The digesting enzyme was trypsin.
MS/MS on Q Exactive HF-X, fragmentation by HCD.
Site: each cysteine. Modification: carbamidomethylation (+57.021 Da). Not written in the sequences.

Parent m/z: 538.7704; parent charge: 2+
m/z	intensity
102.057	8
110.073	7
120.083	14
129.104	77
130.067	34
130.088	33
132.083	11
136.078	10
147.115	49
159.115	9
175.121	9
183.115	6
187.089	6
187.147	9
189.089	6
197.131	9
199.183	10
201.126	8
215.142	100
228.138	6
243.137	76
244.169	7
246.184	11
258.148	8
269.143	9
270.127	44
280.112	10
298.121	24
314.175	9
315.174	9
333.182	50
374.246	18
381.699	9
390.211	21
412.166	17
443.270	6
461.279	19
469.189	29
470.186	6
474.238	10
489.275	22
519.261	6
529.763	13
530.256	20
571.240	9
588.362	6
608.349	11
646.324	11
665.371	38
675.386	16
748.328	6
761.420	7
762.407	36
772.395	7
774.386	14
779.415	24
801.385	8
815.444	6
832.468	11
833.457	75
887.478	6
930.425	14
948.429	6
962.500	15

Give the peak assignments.
147.12 → y1
333.18 → y3
461.28 → y4
608.35 → y5
665.37 → y6
779.42 → y7
390.21 → y7++
298.12 → b2
412.17 → b3
469.19 → b4
801.39 → b7
930.43 → b8
129.10 → y1-H2O
130.09 → y1-NH3
258.15 → y2-H2O
315.17 → y3-H2O
443.27 → y4-H2O
381.70 → y7-NH3++
280.11 → b2-H2O
270.13 → a2
529.76 → parent-H2O++
530.26 → parent-NH3++
102.06 → immonium E
120.08 → immonium F

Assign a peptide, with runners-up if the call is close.
[Gln->pyro-Glu]-QWNGFKGEK
Probability correct: 99%

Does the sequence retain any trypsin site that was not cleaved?
Missed after K6; count 1.

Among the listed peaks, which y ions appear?
y1, y3, y4, y5, y6 and y7.

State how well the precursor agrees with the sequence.
Taking 538.7616 as the calculated m/z, the error equals +16.3 ppm.

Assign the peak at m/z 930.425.
m/z: 930.425 | Ion: b8 | Description: the first 8 residues (QWNGFKGE), charge 1+